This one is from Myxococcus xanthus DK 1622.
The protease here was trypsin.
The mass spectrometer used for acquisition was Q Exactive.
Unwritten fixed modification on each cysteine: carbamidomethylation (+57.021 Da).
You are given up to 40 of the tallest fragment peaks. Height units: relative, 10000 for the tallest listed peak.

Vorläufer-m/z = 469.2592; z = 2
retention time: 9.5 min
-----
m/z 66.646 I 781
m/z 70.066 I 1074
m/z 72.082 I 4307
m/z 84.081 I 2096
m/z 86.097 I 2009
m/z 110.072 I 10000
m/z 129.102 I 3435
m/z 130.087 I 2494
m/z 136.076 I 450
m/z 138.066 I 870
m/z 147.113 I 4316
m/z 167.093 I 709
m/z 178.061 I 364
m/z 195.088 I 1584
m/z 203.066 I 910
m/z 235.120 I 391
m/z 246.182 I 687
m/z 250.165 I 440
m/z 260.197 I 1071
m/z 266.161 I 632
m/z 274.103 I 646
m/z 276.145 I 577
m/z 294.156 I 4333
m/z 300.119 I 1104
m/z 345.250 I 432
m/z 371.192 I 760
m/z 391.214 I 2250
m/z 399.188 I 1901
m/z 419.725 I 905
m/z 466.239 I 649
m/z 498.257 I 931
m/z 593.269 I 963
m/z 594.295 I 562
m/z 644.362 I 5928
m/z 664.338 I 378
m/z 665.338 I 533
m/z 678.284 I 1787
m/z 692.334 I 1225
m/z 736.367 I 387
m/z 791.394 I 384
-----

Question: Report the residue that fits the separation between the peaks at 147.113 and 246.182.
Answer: Between the peaks lies a gap of 99.069, matching valine (V), for which the residue mass is 99.068.

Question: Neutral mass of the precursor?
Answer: 936.504 Da, where the mass equals 2 times (m/z − 1.00728).

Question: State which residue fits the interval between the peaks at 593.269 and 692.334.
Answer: The spacing comes out at 99.065. That corresponds to valine (V), residue mass 99.068.

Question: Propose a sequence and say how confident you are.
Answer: VGHPSDVVK
Estimated confidence: firm, 99%

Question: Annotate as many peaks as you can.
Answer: 147.113 is y1, 246.182 is y2, 345.250 is y3, 644.362 is y6, 419.725 is y8^2, 294.156 is b3, 593.269 is b6, 692.334 is b7, 130.087 is y1-17, 276.145 is b3-18, 129.102 is a2, 266.161 is a3, 664.338 is a7, 167.093 is GH-28 internal, 195.088 is GH internal, 203.066 is SD internal, 235.120 is HP internal, 300.119 is PSD internal, 399.188 is PSDV internal, 498.257 is PSDVV internal, 70.066 is immonium P, 72.082 is immonium V, 84.081 is immonium K-17, 110.072 is immonium H